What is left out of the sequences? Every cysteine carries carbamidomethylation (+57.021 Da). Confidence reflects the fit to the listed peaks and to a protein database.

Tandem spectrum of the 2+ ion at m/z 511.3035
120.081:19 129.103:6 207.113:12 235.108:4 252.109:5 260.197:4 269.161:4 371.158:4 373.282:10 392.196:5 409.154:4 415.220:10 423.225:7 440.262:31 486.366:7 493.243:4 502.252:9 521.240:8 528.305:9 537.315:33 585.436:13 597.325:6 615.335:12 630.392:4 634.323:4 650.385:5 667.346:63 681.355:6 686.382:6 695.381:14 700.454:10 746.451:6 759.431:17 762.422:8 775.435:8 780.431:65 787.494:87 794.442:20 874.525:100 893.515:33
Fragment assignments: 260.20 = y2, 373.28 = y3, 486.37 = y4, 585.44 = y5, 787.49 = y7, 874.53 = y8, 235.11 = b2, 129.10 = y1-H2O, 207.11 = a2, 415.22 = internal-SDVL, 120.08 = imm. F
Possible identities: {"FSSDVLLLK": "99%"}
PTMs: none
Chemical formula: C48H80N10O14
Theoretical neutral mass: 1020.5855 Da
Source protein: DEAH-box RNA/DNA helicase, putative (BN1205_009850, B9QI34)
Protein positions: 1165-1173
Species: Toxoplasma gondii
Neutral mass: 1020.592 Da
Order taken from the database: S3-D4, L8-K9

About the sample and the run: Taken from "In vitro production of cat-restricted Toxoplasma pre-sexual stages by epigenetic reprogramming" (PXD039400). Species listed for the study: Homo sapiens and Toxoplasma gondii RH. Experimental condition: strain: RH AP2XII-1 mAID / AP2XI-2 mAID; material: infected human foreskin fibroblast cells; genotype: AP2XII-1 and AP2XI-2 conditional double knockdown (auxin-inducible degron); treatment: indole-3-acetic acid (AP2 depletion); time: 48 h; medium: DMEM with 10% fetal bovine serum. Enzyme: trypsin. Instrument | Q Exactive HF.